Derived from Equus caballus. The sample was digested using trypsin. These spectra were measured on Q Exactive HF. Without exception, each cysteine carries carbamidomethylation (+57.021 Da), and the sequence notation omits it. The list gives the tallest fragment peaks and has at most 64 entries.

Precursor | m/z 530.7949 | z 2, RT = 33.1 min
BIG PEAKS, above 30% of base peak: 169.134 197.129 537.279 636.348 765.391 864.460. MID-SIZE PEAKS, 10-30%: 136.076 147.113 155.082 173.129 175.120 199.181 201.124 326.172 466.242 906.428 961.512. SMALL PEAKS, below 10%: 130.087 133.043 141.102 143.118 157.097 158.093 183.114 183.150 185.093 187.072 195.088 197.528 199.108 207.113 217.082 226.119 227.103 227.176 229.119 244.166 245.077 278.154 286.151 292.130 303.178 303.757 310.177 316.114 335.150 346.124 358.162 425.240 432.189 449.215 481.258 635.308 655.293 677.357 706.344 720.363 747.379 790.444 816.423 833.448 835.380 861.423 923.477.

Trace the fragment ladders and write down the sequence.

Precursor at m/z 530.7949 and 2+, hence neutral mass 1059.575 Da.

The y ions, taken from the C-terminus, build up from water plus a proton (19.018):
y1 175.120: +156.102 = R
y2 303.178: +128.058 = Q
y3 466.242: +163.064 = Y
y4 537.279: +71.037 = A
y5 636.348: +99.069 = V
y6 765.391: +129.043 = E
y7 864.460: +99.069 = V
y8 961.512: +97.052 = P
From the last y ion to the intact peptide (MH+): 99.07 = V

b series | from N-terminus | start H+ (1.007):
b2 197.129: +196.122 = tentatively P + V, order unknown
b4 425.240: +228.111 = tentatively D + L/I, or E + V, or M + P, order unknown

With a calculated mass of 1059.571 Da, VPVEVAYQR is the matched peptide.

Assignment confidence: very strong, 99%
Interpreted peaks:
immonium Y	136.076
y1-NH3	158.093
a2	169.134
y1	175.120
b2	197.129
int VE-CO	201.124
int VE	229.119
y2-NH3	286.151
int YQ	292.130
y2	303.178
int PVE	326.172
b4	425.240
y3-NH3	449.215
y3	466.242
y8 2+	481.258
y4	537.279
y5	636.348
y6-H2O	747.379
y6	765.391
y7	864.460
y8	961.512
Likely also present: GPAEADELMK, charge 2, m/z 530.75; its peaks: y1 147.113, b2 155.082, b3 226.119, y2 278.154, y5 635.308, y6 706.344, y8 906.428